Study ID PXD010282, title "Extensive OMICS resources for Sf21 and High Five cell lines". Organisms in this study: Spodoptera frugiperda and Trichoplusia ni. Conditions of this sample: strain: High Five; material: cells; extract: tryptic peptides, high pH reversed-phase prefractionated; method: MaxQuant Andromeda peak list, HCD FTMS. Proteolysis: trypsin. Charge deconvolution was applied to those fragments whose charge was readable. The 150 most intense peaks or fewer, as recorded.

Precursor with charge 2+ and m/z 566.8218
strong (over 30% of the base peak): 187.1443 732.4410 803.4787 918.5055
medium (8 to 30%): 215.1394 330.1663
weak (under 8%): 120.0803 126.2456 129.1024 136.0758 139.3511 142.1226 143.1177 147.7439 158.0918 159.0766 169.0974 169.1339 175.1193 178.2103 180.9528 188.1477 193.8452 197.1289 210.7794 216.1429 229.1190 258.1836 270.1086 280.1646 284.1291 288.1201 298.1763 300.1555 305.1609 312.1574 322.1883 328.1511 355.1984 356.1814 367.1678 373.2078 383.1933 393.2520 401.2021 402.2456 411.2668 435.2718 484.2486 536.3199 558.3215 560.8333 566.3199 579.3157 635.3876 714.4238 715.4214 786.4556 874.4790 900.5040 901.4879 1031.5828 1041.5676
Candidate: TLDAPVTLFR (99%)
Mods: none
Calculated mass: 1131.6288 Da
Precursor error: +0.2 ppm
Backbone bonds with an ion: 9 of 9
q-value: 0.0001
Protein match: NADH dehydrogenase [ubiquinone] 1 beta subcomplex subunit 10 (LOC113491990, A0A7E5V9S9)
Protein positions: 24-33
Species: Trichoplusia ni
Observed mass: 1131.629 Da
Stretches of unproven order: none
Matched peaks:
120.0803,imm. F
158.0918,y_1-NH3
169.0974,int. AP
175.1193,y_1
187.1443,a_2
188.1477,a_2 13C
197.1289,b_2-H2O
215.1394,b_2
216.1429,b_2 13C
229.1190,int. LD
280.1646,int. PVT-H2O
298.1763,int. PVT
300.1555,int. LDA
305.1609,y_2-NH3
312.1574,b_3-H2O
322.1883,y_2
330.1663,b_3
373.2078,a_4
383.1933,b_4-H2O
401.2021,b_4
402.2456,y_7^2
435.2718,y_3
536.3199,y_4
579.3157,b_6-H2O
635.3876,y_5
714.4238,y_6-H2O
715.4214,y_6-NH3
732.4410,y_6
786.4556,y_7-NH3
803.4787,y_7
918.5055,y_8
1031.5828,y_9